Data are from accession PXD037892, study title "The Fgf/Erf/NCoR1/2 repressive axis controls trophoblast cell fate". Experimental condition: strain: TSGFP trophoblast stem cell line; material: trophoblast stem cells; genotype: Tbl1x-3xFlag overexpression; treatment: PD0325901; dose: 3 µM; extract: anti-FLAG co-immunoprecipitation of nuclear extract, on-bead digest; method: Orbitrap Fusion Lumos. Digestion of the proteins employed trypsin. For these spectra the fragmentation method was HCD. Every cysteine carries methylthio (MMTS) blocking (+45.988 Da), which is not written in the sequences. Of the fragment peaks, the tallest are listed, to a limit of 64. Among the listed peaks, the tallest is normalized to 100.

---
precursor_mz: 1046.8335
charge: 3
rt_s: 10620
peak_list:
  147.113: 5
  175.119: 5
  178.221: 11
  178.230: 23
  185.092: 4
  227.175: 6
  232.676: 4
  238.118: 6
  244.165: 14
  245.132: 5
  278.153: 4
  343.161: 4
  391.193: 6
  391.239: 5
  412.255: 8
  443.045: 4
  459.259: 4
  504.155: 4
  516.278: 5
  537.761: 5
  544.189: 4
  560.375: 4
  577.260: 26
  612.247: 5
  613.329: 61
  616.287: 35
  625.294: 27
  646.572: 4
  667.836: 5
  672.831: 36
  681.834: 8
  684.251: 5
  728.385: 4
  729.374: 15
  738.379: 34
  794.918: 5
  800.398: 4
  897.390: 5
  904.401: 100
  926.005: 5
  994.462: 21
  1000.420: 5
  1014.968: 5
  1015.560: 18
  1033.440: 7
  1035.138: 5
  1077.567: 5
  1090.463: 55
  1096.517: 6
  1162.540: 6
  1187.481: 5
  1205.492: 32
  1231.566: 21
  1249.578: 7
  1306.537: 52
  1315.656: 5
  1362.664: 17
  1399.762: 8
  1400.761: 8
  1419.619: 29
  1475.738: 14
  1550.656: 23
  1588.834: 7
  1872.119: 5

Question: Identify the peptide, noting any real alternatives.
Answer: AQGSHPELSSPASILIMLTDGEPTEGETDR (near certain, 99%)

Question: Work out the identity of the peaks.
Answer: y1+ = 175.119; internal-SP = 185.092; internal-IL = 227.175; internal-IM = 245.132; internal-SSPA = 343.161; y3+ = 391.193; y5+ = 577.260; b13-H2O++ = 616.287; b13++ = 625.294; b14-H2O++ = 672.831; b14++ = 681.834; b15-H2O++ = 729.374; b15++ = 738.379; b16++ = 794.918; y8+ = 904.401; b10+ = 994.462; y9+ = 1033.440; y10+ = 1090.463; b12+ = 1162.540; y11-H2O+ = 1187.481; y11+ = 1205.492; b13-H2O+ = 1231.566; b13+ = 1249.578; y12+ = 1306.537; b14+ = 1362.664; y13+ = 1419.619; b15+ = 1475.738; y14+ = 1550.656; b16+ = 1588.834

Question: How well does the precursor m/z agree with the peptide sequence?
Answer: The error is -1.2 ppm relative to the theoretical m/z of 1046.8347.